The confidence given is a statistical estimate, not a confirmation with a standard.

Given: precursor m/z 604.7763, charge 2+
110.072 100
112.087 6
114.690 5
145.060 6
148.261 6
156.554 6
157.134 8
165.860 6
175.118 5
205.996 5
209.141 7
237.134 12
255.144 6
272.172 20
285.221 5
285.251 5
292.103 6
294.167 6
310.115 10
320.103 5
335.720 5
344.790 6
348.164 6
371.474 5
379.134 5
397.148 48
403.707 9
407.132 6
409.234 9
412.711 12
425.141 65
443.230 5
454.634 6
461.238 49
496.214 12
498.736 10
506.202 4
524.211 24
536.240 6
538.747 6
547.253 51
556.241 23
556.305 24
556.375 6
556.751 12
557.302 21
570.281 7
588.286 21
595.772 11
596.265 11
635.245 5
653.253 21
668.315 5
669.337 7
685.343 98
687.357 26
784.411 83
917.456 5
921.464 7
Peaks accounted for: H immonium (110.07) | R-NH3 immonium (112.09) | a2 (145.06) | int(HV-CO) (209.14) | int(HV) (237.13) | y2-NH3 (255.14) | y2 (272.17) | int(HR) (294.17) | int(GDH) (310.12) | a4 (397.15) | b4-H2O (407.13) | y3 (409.23) | b4 (425.14) | y7²⁺ (461.24) | a5 (496.21) | b5-H2O (506.20) | b5 (524.21) | y9-NH3²⁺ (538.75) | b9²⁺ (547.25) | y4 (556.31) | int(EFHR) (570.28) | prec-H2O²⁺ (595.77) | prec-NH3²⁺ (596.27) | b6-H2O (635.25) | b6 (653.25) | y5-NH3 (668.32) | y5 (685.34) | y6 (784.41) | y7 (921.46)
Assignment: DGDHVEFHRP - 0.99
Molecular formula: C52H73N17O17; Theoretical neutral mass: 1207.5370 Da; Error: +0.8 ppm; Matched intensity: 74%; Protein match: Stress protein (PV946_17395, A0AAP4DJJ5); Taxon: Bacillus amyloliquefaciens

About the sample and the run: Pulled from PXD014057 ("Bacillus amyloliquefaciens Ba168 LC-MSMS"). The sample under study is from Bacillus amyloliquefaciens. Recorded for this sample: strain: Ba168 (CGMCC 6462); material: culture supernatant proteins; medium: inorganic nitrogen medium (glucose, ammonium sulfate); time: 72 h; extract: ammonium sulfate precipitate, tryptic digest. The digest was prepared with trypsin. Instrument used: Q Exactive.